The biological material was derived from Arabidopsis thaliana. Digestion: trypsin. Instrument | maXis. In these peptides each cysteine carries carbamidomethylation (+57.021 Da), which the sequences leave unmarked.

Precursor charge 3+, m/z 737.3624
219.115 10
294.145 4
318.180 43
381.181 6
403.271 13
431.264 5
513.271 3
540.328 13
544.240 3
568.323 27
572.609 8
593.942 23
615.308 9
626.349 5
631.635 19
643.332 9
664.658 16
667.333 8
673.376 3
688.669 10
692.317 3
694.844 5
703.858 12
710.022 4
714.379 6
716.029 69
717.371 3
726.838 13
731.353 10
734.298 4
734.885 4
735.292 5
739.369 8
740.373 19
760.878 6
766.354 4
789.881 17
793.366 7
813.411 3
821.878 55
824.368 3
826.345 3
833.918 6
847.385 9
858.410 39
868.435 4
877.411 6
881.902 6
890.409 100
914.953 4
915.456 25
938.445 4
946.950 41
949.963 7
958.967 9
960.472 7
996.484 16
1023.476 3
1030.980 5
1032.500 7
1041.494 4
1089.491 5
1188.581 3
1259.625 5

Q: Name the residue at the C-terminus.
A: Lysine, i.e. K.

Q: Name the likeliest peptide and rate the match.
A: FAVIHGDQPRPDVSFYSM(ox)K [99%]

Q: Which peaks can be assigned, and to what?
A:
* 219.12 = b2
* 294.15 = y2
* 318.18 = b3
* 381.18 = y3
* 403.27 = a4
* 431.26 = b4
* 540.33 = a5
* 544.24 = y4
* 568.32 = b5
* 631.64 = y16 3+
* 664.66 = y17 3+
* 667.33 = b12 2+
* 716.03 = prec-CH4SO 3+
* 731.35 = prec-H2O 3+
* 740.37 = b7
* 789.88 = y14-CH4SO 2+
* 793.37 = y13 2+
* 813.41 = y7-CH4SO
* 821.88 = y14 2+
* 833.92 = b15 2+
* 858.41 = y15-CH4SO 2+
* 868.44 = b8
* 877.41 = y7
* 881.90 = y15-NH3 2+
* 890.41 = y15 2+
* 914.95 = y16-CH4SO 2+
* 915.46 = b16 2+
* 938.45 = y16-NH3 2+
* 946.95 = y16 2+
* 949.96 = b17-H2O 2+
* 958.97 = b17 2+
* 996.48 = y17 2+
* 1023.48 = b18-H2O 2+
* 1089.49 = y9